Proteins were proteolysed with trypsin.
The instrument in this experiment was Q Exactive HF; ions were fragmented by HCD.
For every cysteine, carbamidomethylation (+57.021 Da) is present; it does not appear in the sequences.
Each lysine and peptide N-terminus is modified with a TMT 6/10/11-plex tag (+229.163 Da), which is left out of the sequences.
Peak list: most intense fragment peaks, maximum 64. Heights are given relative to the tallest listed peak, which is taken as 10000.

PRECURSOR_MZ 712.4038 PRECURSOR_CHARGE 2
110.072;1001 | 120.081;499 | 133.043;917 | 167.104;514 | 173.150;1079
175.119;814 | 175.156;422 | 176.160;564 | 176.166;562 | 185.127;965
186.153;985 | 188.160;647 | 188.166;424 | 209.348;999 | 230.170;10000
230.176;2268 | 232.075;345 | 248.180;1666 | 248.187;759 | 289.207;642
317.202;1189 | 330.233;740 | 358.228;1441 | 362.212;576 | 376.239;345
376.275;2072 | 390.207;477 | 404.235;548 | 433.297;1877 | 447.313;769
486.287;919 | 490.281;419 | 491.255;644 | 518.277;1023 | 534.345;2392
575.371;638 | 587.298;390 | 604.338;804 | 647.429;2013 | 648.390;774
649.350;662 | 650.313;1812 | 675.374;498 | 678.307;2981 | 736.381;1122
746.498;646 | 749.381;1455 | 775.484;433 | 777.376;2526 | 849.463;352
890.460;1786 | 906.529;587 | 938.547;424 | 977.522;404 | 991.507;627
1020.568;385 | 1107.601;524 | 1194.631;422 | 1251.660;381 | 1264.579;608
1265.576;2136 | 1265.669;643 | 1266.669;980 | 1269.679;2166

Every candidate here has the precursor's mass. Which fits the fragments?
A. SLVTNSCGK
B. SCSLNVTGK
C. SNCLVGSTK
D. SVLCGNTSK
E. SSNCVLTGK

E, sequence SSNCVLTGK.

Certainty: high, 99%
Fragment ions: 133.043 is immonium C(cam) | 230.170 is whole tag | 289.207 is a1 | 317.202 is b1 | 376.239 is a2 | 376.275 is y1 | 404.235 is b2 | 433.297 is y2 | 490.281 is a3 | 518.277 is b3 | 534.345 is y3 | 647.429 is y4 | 650.313 is a4 | 678.307 is b4 | 746.498 is y5 | 749.381 is a5 | 777.376 is b5 | 890.460 is b6 | 906.529 is y6 | 991.507 is b7 | 1020.568 is y7 | 1107.601 is y8